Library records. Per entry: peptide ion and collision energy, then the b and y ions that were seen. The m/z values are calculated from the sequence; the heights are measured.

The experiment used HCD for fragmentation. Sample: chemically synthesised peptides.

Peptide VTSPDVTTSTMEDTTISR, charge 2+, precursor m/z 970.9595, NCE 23
> 827.385 [999] <y15 2+>
> 870.901 [649] <y16 2+>
> 1342.615 [402] <y12>
> 1241.568 [209] <y11>
> 1140.520 [206] <y10>
> 1053.488 [124] <y9>
> 599.304 [117] <b6>
> 262.151 [117] <y2>
> 821.400 [105] <y7>
> 1653.764 [93] <y15>
> 952.440 [78] <y8>
> 500.235 [75] <b5>
> 700.351 [62] <b7>
> 692.357 [60] <y6>
> 888.431 [56] <b9>
> 476.283 [46] <y4>

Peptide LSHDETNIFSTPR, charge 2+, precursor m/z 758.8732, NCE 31
> 658.815 [999] <y11 2+>
> 1179.564 [816] <y10>
> 1064.537 [434] <y9>
> 935.495 [353] <y8>
> 702.331 [312] <y12 2+>
> 607.320 [306] <y5>
> 834.447 [200] <y7>
> 338.182 [138] <b3>
> 460.251 [135] <y4>
> 453.209 [124] <b4>
> 272.172 [121] <y2>
> 720.404 [112] <y6>
> 582.252 [80] <b5>
> 797.342 [75] <b7>
> 910.427 [72] <b8>
> 1316.623 [62] <y11>
> 373.219 [61] <y3>
> 683.299 [47] <b6>
> 175.119 [33] <y1>
> 1057.495 [25] <b9>
> 1403.655 [22] <y12>
> 201.123 [16] <b2>
> 1144.527 [16] <b10>
> 590.286 [7] <y10 2+>

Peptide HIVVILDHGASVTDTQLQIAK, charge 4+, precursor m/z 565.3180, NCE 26
> 729.391 [999] <b14 2+>
> 571.819 [674] <b11 2+>
> 700.435 [466] <y6>
> 671.878 [367] <b13 2+>
> 459.293 [363] <y4>
> 621.354 [311] <b12 2+>
> 251.150 [300] <b2>
> 147.113 [261] <y1>
> 843.944 [253] <b16 2+>
> 218.150 [243] <y2>
> 528.303 [241] <b10 2+>
> 520.279 [229] <b15 3+>
> 916.510 [226] <y8>
> 801.483 [216] <y7>
> 331.234 [186] <y3>
> 779.915 [169] <b15 2+>
> 401.245 [159] <y7 2+>
> 449.287 [93] <b4>
> 600.660 [92] <b17 3+>
> 448.254 [88] <b13 3+>
> 562.371 [74] <b5>
> 350.721 [48] <y6 2+>
> 350.219 [42] <b3>
> 1017.557 [40] <y9>
> 286.692 [40] <y5 2+>
> 790.482 [35] <b7>

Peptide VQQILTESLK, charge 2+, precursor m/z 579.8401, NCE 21
> 931.546 [999] <y8>
> 228.134 [963] <b2>
> 690.403 [320] <y6>
> 803.487 [311] <y7>
> 356.193 [279] <b3>
> 530.306 [240] <y9 2+>
> 577.319 [210] <y5>
> 469.277 [144] <b4>
> 466.277 [110] <y8 2+>
> 582.361 [70] <b5>
> 476.271 [64] <y4>
> 347.229 [47] <y3>
> 147.113 [33] <y1>
> 683.409 [19] <b6>
> 260.197 [14] <y2>
> 1059.604 [12] <y9>
> 812.451 [11] <b7>
> 899.483 [4] <b8>
> 1012.567 [4] <b9>
> 345.705 [4] <y6 2+>
> 402.247 [2] <y7 2+>

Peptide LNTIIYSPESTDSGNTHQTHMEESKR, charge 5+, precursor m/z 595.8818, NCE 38
> 329.182 [999] <b3>
> 175.119 [827] <y1>
> 779.372 [658] <y6>
> 648.331 [649] <y5>
> 228.134 [577] <b2>
> 1017.478 [487] <y8>
> 390.246 [457] <y3>
> 641.802 [457] <y10 2+>
> 442.266 [434] <b4>
> 821.374 [420] <y14 2+>
> 519.289 [403] <y4>
> 916.431 [372] <y7>
> 878.887 [361] <y15 2+>
> 547.918 [322] <y14 3+>
> 1145.537 [278] <y9>
> 692.325 [277] <y11 2+>
> 972.927 [259] <y17 2+>
> 777.858 [250] <y13 2+>
> 458.719 [228] <y7 2+>
> 929.411 [157] <y16 2+>
> 555.350 [155] <b5>
> 573.272 [130] <y9 2+>
> 1282.596 [130] <y10>
> 724.319 [130] <y19 3+>
> 586.260 [124] <y15 3+>
> 749.347 [121] <y12 2+>
> 509.243 [106] <y8 2+>
> 390.189 [96] <y6 2+>
> 648.954 [84] <y17 3+>
> 303.214 [79] <y2>
> 619.943 [79] <y16 3+>
> 1037.448 [71] <y18 2+>
> 518.907 [58] <y13 3+>
> 1129.491 [50] <y20 2+>
> 499.900 [40] <y12 3+>
> 461.886 [39] <y11 3+>
> 1085.974 [36] <y19 2+>
> 428.203 [35] <y10 3+>

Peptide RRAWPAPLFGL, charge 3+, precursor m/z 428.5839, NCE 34
> 474.780 [999] <b8 2+>
> 418.238 [949] <b7 2+>
> 369.712 [747] <b6 2+>
> 132.102 [638] <y1>
> 189.123 [616] <y2>
> 548.314 [151] <b9 2+>
> 738.416 [125] <b6>
> 334.193 [109] <b5 2+>
> 285.667 [105] <b4 2+>
> 948.553 [88] <b8>
> 576.825 [83] <b10 2+>

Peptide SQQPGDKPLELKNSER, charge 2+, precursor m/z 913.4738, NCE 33
> 741.899 [999] <y13 2+>
> 1085.595 [976] <y9>
> 1482.791 [666] <y13>
> 216.098 [658] <b2>
> 1213.690 [336] <y10>
> 344.156 [308] <b3>
> 746.416 [205] <y6>
> 607.349 [191] <y10 2+>
> 175.119 [158] <y1>
> 875.458 [133] <y7>
> 633.331 [114] <y5>
> 505.237 [114] <y4>
> 1385.738 [90] <y12>
> 805.928 [70] <y14 2+>
> 391.194 [63] <y3>
> 1328.717 [52] <y11>
> 543.301 [52] <y9 2+>
> 988.542 [45] <y8>
> 613.258 [44] <b6>
> 664.862 [41] <y11 2+>
> 693.373 [26] <y12 2+>
> 304.162 [24] <y2>
> 741.353 [22] <b7>
> 1522.786 [18] <b14>

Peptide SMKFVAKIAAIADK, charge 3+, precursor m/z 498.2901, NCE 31
> 588.335 [999] <y6>
> 637.895 [556] <y12 2+>
> 517.298 [457] <y5>
> 701.419 [452] <y7>
> 573.848 [344] <y11 2+>
> 147.113 [324] <y1>
> 664.349 [297] <b6>
> 446.261 [283] <y4>
> 333.177 [251] <y3>
> 262.140 [206] <y2>
> 593.312 [192] <b5>
> 453.267 [186] <b8 2+>
> 494.243 [182] <b4>
> 792.444 [153] <b7>
> 219.080 [105] <b2>
> 900.551 [92] <y9>
> 450.779 [91] <y9 2+>
> 351.213 [90] <y7 2+>
> 415.261 [90] <y8 2+>
> 500.314 [79] <y10 2+>
> 488.786 [77] <b9 2+>
> 829.514 [72] <y8>
> 347.175 [60] <b3>
> 673.879 [54] <b13 2+>
> 703.415 [50] <y13 2+>
> 524.305 [32] <b10 2+>
> 396.725 [31] <b7 2+>
> 580.847 [27] <b11 2+>
> 1047.602 [26] <b10>

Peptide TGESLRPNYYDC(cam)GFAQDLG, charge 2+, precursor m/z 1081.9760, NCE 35
> 1296.585 [999] <b11>
> 644.336 [996] <b6>
> 1018.495 [427] <b9>
> 1513.638 [329] <b13>
> 1181.559 [277] <b10>
> 855.432 [265] <b8>
> 159.076 [246] <b2>
> 288.119 [186] <b3>
> 189.123 [157] <y2>
> 1660.706 [112] <b14>
> 757.322 [96] <b13 2+>
> 648.796 [86] <b11 2+>
> 1456.616 [72] <b12>
> 509.751 [66] <b9 2+>
> 432.209 [65] <y4>
> 1731.743 [64] <b15>
> 304.150 [50] <y3>
> 488.235 [41] <b5>
> 1145.457 [34] <y10>
> 591.283 [32] <b10 2+>